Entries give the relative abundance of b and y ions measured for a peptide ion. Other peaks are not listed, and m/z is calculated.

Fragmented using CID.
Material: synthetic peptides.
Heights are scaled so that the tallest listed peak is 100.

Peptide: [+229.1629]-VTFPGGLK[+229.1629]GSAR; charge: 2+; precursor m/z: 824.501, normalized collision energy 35
1071.647,100 (y9+)
1319.763,65 (y11+)
577.355,41 (b3+)
430.286,30 (b2+)
329.239,28 (b1+)
1218.716,26 (y10+)
660.385,14 (y11++)
737.445,14 (b11++)
747.467,14 (y5+)
1473.883,12 (b11+)
536.327,10 (y9++)
609.861,7 (y10++)
974.594,7 (y8+)
701.927,6 (b10++)
430.779,5 (y6++)
629.900,5 (b8++)
788.450,5 (b6+)
917.573,5 (y7+)
1258.792,5 (b8+)
390.210,4 (y4+)
901.534,4 (b7+)
658.411,3 (b9++)
674.407,3 (b4+)
731.429,3 (b5+)
1402.846,3 (b10+)
860.552,2 (y6+)
1315.814,1 (b9+)

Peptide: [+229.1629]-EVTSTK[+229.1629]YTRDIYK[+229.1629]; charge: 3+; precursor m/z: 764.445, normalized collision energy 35
820.456,100 (b10++)
967.062,77 (y12++)
652.423,60 (y3+)
917.527,53 (y11++)
958.530,47 (b12++)
376.276,27 (y1+)
359.213,20 (b1+)
539.339,20 (y2+)
747.409,20 (b5+)
867.004,17 (y10++)
458.281,13 (b2+)
684.892,13 (b8++)
823.488,13 (y9++)
634.369,10 (b7++)
772.964,10 (y8++)
876.998,10 (b11++)
552.837,7 (b6++)
559.329,7 (b3+)
594.335,7 (y7++)
646.361,7 (b4+)
767.450,7 (y4+)
923.551,3 (y5+)
1024.599,3 (y6+)

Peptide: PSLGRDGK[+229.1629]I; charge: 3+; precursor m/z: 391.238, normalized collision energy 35
537.827,100 (y8++)
494.311,91 (y7++)
437.769,33 (y6++)
520.806,10 (b8++)
313.666,8 (b6++)
185.092,6 (b2+)
546.381,2 (y3+)
132.102,1 (y1+)
342.177,1 (b7++)
489.360,1 (y2+)

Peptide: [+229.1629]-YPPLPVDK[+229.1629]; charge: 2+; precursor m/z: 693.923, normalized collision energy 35
497.810,100 (y7++)
994.613,94 (y7+)
393.234,52 (b1+)
376.276,34 (y1+)
1011.571,23 (b7+)
687.424,19 (y4+)
897.561,10 (y6+)
491.303,7 (y2+)
490.286,5 (b2+)
700.423,5 (b4+)
800.508,5 (y5+)
344.216,3 (y4++)
896.544,3 (b6+)
590.371,2 (y3+)
449.284,1 (y6++)

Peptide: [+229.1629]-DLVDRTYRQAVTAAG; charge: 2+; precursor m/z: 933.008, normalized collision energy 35
760.913,100 (y14++)
672.377,38 (b4+)
1193.639,25 (y11+)
597.323,17 (y11++)
895.492,12 (b14++)
859.973,8 (b13++)
345.197,4 (b1+)
458.281,4 (b2+)
828.478,4 (b5+)
1037.537,4 (y10+)

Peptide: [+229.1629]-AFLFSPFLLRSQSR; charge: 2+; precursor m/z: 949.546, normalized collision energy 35
862.490,100 (b13++)
448.276,81 (b2+)
561.360,76 (b3+)
795.460,76 (b5+)
708.428,62 (b4+)
799.446,48 (y13++)
1723.973,48 (b13+)
711.429,38 (b10++)
746.427,38 (y6+)
477.242,33 (y4+)
1103.632,33 (y9+)
1190.664,33 (y10+)
725.912,29 (y12++)
1265.750,29 (b9+)
301.207,24 (b1+)
859.511,24 (y7+)
1152.666,24 (b8+)
1421.851,24 (b10+)
430.259,19 (y7++)
669.370,19 (y11++)
818.974,19 (b12++)
1039.581,19 (b7+)
1337.732,19 (y11+)
633.343,14 (y5+)
1597.885,14 (y13+)
1006.579,10 (y8+)
1450.817,10 (y12+)
1508.883,10 (b11+)
552.320,5 (y9++)
1636.941,5 (b12+)

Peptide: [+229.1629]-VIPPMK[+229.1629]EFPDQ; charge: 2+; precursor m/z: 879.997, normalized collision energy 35
806.962,100 (b10++)
1317.671,76 (y9+)
442.323,41 (b2+)
700.922,33 (b8++)
329.239,23 (b1+)
715.881,20 (y10++)
659.339,18 (y9++)
627.388,16 (b7++)
1430.755,11 (y10+)
1220.618,7 (y8+)
562.867,4 (b6++)
749.449,4 (b9++)
359.156,3 (y3+)
767.469,3 (b5+)
1253.769,3 (b7+)
1400.838,3 (b8+)
506.225,2 (y4+)
539.375,2 (b3+)
992.525,2 (y6+)
1123.566,2 (y7+)
610.813,1 (y8++)
636.428,1 (b4+)
1124.727,1 (b6+)

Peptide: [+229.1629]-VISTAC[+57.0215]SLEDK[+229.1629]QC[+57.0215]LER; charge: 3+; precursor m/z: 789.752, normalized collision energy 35
531.800,100 (y6++)
1097.068,88 (b15++)
1020.009,67 (y15++)
589.313,42 (y7++)
1305.656,41 (b10+)
963.467,38 (y14++)
1306.662,26 (y8+)
976.005,20 (b13++)
710.377,18 (y9++)
329.239,17 (b1+)
1032.547,16 (b14++)
442.323,14 (b2+)
1062.593,13 (y6+)
701.440,12 (b5+)
753.893,12 (y10++)
1190.629,12 (b9+)
831.960,11 (b11++)
653.835,9 (y8++)
861.470,9 (b6+)
869.427,9 (y12++)
948.502,9 (b7+)
630.402,8 (b4+)
833.908,8 (y11++)
1061.586,8 (b8+)
577.276,7 (y4+)
705.335,7 (y5+)
895.990,7 (b12++)
529.355,5 (b3+)
1177.620,5 (y7+)
919.951,4 (y13++)
417.246,3 (y3+)
1419.746,3 (y9+)
304.162,1 (y2+)

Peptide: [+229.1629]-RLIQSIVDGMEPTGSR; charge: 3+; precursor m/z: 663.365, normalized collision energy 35
577.858,100 (b8++)
834.377,64 (y8+)
736.411,58 (b11++)
517.273,57 (y5+)
606.369,43 (b9++)
949.404,34 (y9+)
835.461,32 (b13++)
520.345,31 (b7++)
414.269,29 (b5++)
470.811,25 (b6++)
646.315,21 (y6+)
1048.473,18 (y10+)
827.530,13 (b5+)
940.614,12 (b6+)
907.488,10 (b15++)
370.753,8 (b4++)
612.439,8 (b3+)
671.889,8 (b10++)
777.356,8 (y7+)
499.355,7 (b2+)
581.282,5 (y11++)
740.498,5 (b4+)
624.798,4 (y12++)
784.937,4 (b12++)
1039.682,4 (b7+)
306.723,3 (b3++)
420.220,3 (y4+)
475.206,3 (y9++)
524.740,3 (y10++)
801.911,3 (y15++)
1154.709,3 (b8+)
1161.557,3 (y11+)
1211.731,3 (b9+)
259.140,2 (y5++)
319.172,2 (y3+)
386.271,2 (b1+)
745.369,2 (y14++)
863.972,2 (b14++)
1248.589,2 (y12+)
1471.814,2 (b11+)
250.181,1 (b2++)
262.151,1 (y2+)
389.182,1 (y7++)
1342.771,1 (b10+)

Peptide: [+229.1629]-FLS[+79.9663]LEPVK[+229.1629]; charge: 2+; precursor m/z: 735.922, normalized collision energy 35
572.397,100 (y3+)
376.276,45 (y1+)
899.448,43 (b5+)
814.524,35 (y5+)
701.440,30 (y4+)
377.239,28 (b1+)
490.323,25 (b2+)
657.321,15 (b3+)
1095.569,15 (b7+)
981.522,13 (y6+)
996.500,11 (b6+)
491.265,10 (y6++)
1094.606,10 (y7+)
475.344,9 (y2+)
547.807,5 (y7++)
351.223,1 (y4++)
770.405,1 (b4+)

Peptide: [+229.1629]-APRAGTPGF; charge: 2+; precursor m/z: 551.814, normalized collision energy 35
478.230,100 (y5+)
320.160,39 (y3+)
802.421,39 (y8+)
469.274,20 (b8++)
301.207,16 (b1+)
392.237,14 (b6++)
783.467,10 (b6+)
401.714,3 (y8++)
421.208,3 (y4+)
440.764,3 (b7++)
223.108,2 (y2+)
313.203,2 (b4++)
341.714,2 (b5++)
682.420,2 (b5+)
937.542,2 (b8+)

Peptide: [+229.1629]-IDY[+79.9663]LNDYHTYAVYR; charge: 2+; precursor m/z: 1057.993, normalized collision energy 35
1043.465,100 (b6+)
1072.521,82 (y8+)
458.281,60 (b2+)
772.399,28 (y6+)
814.395,27 (b4+)
909.458,27 (y7+)
928.438,27 (b5+)
701.311,20 (b3+)
508.288,17 (y4+)
672.297,17 (b8++)
671.351,15 (y5+)
1301.591,15 (y10+)
970.937,14 (b13++)
1206.528,14 (b7+)
343.254,13 (b1+)
886.869,12 (y13++)
1187.548,11 (y9+)
1343.587,10 (b8+)
437.251,9 (y3+)
1657.705,9 (y12+)
829.356,8 (y12++)
889.405,8 (b12++)
338.182,7 (y2+)
839.871,6 (b11++)
1414.675,6 (y11+)
804.353,5 (b10++)
1678.735,5 (b11+)
722.821,4 (b9++)
707.841,3 (y11++)
1607.698,3 (b10+)
1444.635,2 (b9+)
1777.804,2 (b12+)
1940.867,2 (b13+)
651.299,1 (y10++)